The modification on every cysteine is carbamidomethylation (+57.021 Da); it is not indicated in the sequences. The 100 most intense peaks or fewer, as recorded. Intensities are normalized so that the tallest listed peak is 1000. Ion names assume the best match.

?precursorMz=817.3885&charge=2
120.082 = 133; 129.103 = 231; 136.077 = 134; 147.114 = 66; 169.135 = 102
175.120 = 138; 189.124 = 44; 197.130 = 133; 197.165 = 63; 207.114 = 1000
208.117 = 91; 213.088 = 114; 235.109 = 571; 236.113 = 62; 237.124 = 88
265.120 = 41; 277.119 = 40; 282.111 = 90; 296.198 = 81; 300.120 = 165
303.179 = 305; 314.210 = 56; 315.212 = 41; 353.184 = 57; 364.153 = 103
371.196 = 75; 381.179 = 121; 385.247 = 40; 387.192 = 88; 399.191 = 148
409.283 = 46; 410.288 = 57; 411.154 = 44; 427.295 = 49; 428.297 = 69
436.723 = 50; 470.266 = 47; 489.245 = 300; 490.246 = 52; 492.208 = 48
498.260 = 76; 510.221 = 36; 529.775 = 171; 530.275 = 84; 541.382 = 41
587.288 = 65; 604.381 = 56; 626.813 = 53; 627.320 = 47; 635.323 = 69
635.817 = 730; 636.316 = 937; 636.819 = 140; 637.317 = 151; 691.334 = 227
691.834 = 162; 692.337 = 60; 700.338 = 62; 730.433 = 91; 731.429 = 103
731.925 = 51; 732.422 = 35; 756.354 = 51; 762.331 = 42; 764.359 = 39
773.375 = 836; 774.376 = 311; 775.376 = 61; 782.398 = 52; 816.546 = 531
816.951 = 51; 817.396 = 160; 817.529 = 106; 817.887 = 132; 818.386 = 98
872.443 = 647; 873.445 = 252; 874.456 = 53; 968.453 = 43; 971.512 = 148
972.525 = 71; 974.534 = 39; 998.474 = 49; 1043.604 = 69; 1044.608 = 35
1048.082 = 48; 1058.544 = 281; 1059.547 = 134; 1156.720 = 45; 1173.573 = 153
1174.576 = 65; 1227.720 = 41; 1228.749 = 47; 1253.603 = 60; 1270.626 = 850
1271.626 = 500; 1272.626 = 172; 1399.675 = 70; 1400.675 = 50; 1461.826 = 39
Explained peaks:
immonium F: 120.082
y1: 175.120
a2: 207.114
a2+i: 208.117
internal-PD: 213.088
b2: 235.109
b2+i: 236.113
internal-FE: 277.119
internal-PDS-H2O: 282.111
internal-PDS: 300.120
y2: 303.179
b3: 364.153
internal-PDSV: 399.191
y7²⁺: 436.723
y4: 489.245
y4+i: 490.246
internal-PDSVV: 498.260
y9²⁺: 529.775
y9²⁺+i: 530.275
y10²⁺: 587.288
y11-H2O²⁺: 626.813
y11-H2O²⁺+i: 627.320
internal-PDSVVH: 635.323
y11²⁺: 635.817
y5: 636.316
y5+i: 637.317
y12-H2O²⁺: 691.334
y12-H2O²⁺+i: 691.834
y12-H2O²⁺+2i: 692.337
y12²⁺: 700.338
y6-NH3: 756.354
b7: 762.331
y6: 773.375
y6+i: 774.376
y6+2i: 775.376
y7: 872.443
y7+i: 873.445
y7+2i: 874.456
y8: 971.512
y9: 1058.544
y9+i: 1059.547
y10: 1173.573
y10+i: 1174.576
y11-NH3: 1253.603
y11: 1270.626
y11+i: 1271.626
y11+2i: 1272.626
y12: 1399.675
y12+i: 1400.675
Top hit: SFEPDSVVHFGEQR
Confidence: 99%
Theoretical neutral mass: 1632.7532 Da; Precursor error: +5.6 ppm

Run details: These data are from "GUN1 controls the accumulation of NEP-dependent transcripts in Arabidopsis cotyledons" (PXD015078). The sample is from Arabidopsis thaliana. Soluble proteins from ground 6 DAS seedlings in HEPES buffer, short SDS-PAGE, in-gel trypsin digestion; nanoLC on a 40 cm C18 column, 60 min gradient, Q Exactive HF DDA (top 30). Experimental condition: strain: Col-0; genotype: wild type; material: seedlings (cotyledons); treatment: lincomycin; time: 6 days after sowing; extract: soluble protein fraction. Protein digestion was performed with trypsin.